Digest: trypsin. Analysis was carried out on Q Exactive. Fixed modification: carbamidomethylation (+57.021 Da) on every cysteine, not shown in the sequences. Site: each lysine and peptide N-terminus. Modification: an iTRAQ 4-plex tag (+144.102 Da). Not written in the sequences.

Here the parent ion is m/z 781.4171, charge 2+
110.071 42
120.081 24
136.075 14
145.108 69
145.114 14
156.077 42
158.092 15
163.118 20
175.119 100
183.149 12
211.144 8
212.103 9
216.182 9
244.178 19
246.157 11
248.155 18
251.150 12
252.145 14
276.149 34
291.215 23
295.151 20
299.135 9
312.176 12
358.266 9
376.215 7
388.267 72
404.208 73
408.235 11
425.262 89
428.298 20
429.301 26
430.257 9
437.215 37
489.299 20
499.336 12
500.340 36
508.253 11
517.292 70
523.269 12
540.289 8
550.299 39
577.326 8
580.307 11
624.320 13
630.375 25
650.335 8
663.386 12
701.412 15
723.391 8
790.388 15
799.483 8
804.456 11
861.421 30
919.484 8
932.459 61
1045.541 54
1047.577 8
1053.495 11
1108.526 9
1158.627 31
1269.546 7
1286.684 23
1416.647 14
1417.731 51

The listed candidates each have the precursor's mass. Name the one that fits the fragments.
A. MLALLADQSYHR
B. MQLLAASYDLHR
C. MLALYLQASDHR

B, namely MQLLAASYDLHR. Ion types: b and y; matched: 4 for A, 16 for B and 4 for C.

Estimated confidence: 99%
Matched peaks: 175.119 = y1, 312.176 = y2, 425.262 = y3, 540.289 = y4, 790.388 = y6, 861.421 = y7, 932.459 = y8, 1045.541 = y9, 523.269 = y9 2+, 1158.627 = y10, 1286.684 = y11, 276.149 = b1, 404.208 = b2, 517.292 = b3, 630.375 = b4, 701.412 = b5, 158.092 = y1-NH3, 295.151 = y2-NH3, 408.235 = y3-NH3, 248.155 = a1, 376.215 = a2, 489.299 = a3, 251.150 = internal LH, 110.071 = imm. H, 136.075 = imm. Y, 145.108 = intact tag